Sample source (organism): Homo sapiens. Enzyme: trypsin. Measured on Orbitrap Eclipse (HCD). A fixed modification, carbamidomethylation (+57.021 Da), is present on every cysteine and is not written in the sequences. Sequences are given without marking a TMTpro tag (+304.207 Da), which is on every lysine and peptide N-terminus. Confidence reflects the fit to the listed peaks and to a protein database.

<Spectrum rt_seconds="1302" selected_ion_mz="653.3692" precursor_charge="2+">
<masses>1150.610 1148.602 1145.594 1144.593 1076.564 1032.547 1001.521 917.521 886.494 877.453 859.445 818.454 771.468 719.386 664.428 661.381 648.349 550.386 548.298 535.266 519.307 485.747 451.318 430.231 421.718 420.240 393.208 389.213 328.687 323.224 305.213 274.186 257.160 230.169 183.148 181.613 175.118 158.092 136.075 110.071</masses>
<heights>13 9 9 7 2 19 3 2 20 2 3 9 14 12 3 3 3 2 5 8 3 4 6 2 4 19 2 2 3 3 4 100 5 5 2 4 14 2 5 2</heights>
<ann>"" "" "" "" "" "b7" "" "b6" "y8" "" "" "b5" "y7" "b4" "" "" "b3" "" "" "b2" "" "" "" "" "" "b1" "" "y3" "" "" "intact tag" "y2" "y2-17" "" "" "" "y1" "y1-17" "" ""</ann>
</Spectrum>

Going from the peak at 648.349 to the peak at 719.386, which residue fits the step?
That is a gap of 71.037, so it matches alanine (A) (residue mass 71.037).

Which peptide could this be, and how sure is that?
N[+0.9840]DLAVVDVR
Match probability: 0.99
Could also be: n/a

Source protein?
Nucleolin (NCL, P19338), residues 334 to 342.

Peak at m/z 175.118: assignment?
The peak at m/z 175.118 is assigned to y1, which represents the last residue (R), charge 1+.

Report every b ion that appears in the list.
b1, b2, b3, b4, b5, b6 and b7.

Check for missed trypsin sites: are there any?
The peptide contains none.